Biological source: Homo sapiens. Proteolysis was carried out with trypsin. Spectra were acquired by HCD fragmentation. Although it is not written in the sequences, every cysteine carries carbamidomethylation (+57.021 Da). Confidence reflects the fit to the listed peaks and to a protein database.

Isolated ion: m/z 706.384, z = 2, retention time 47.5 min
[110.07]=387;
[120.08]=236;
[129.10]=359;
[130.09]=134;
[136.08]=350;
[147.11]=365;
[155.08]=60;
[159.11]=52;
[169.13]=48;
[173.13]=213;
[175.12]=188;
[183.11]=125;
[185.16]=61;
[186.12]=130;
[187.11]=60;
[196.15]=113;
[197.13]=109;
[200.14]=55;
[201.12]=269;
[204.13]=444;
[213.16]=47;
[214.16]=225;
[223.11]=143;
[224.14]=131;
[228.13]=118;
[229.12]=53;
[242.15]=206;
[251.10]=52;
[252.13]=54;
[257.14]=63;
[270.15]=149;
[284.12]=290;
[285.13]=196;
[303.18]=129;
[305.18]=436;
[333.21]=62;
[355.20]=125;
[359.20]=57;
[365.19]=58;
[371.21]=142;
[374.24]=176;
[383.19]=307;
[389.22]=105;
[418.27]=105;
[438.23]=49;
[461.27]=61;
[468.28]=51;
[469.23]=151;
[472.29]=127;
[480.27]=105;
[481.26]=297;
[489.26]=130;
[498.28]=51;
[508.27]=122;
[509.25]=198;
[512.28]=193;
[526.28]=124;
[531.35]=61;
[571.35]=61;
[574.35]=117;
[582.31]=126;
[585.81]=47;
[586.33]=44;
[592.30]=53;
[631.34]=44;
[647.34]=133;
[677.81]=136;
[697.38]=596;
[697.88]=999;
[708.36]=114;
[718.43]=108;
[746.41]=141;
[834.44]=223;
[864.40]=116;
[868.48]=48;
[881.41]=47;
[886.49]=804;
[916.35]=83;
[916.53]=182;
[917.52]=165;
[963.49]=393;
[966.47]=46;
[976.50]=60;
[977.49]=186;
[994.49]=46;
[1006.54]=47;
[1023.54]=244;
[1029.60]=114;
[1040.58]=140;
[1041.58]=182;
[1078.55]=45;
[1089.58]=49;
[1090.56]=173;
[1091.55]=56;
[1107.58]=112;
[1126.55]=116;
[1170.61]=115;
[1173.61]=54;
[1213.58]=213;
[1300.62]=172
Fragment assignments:
| m/z | ion |
|---|---|
| 697.88 | precursor-NH3++ |
| 886.49 | y8 |
| 697.38 | precursor-H2O++ |
| 204.13 | y2 |
| 305.18 | y3 |
| 110.07 | Imm-H |
| 147.11 | y1 |
| 129.10 | y1-H2O |
| 1023.54 | y9 |
| 120.08 | Imm-F |
| 214.16 | a2 |
| 242.15 | b2 |
| 509.25 | b4-NH3 |
| 285.13 | int(FH) |
| 512.28 | y9++ |
| 1090.56 | b9-NH3 |
| 469.23 | int(PEQ(+0.98)L) |
| 371.21 | b3-H2O |
| 130.09 | y1-NH3 |
| 224.14 | b2-H2O |
| 186.12 | y2-H2O |
| 526.28 | b4 |
| 508.27 | b4-H2O |
| 1170.61 | y10 |
| 1107.58 | b9 |
| 389.22 | b3 |
| 418.27 | y4 |
| 257.14 | int(FH-CO) |
| 531.35 | y5 |
| 976.50 | b8-H2O |
| 187.11 | y2-NH3 |
| 498.28 | a4 |
| 1089.58 | b9-H2O |
| 868.48 | y8-H2O |
| 585.81 | y10++ |
| 881.41 | b7 |
| 994.49 | b8 |
Peptide call: QLFHPEQ(+0.98)LITGK
Confidence in the match: fair
Other candidates: QIFHPEQ(+0.98)LITGK - speculative
Observed mass: 1410.753 Da